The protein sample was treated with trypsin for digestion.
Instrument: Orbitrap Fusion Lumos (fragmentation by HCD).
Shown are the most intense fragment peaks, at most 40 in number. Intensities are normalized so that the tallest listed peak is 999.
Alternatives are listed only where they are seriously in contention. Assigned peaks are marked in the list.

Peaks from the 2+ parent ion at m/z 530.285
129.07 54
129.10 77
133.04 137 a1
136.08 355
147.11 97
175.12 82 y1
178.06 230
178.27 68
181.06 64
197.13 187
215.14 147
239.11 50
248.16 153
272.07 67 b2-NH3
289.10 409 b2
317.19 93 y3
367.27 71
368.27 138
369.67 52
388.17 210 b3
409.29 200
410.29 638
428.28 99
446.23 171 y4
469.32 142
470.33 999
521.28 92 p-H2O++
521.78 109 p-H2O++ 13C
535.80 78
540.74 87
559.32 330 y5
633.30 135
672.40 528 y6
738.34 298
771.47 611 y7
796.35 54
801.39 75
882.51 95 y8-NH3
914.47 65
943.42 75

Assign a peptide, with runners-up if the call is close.
C(cam)QVLLEAAR (confidence 0.99)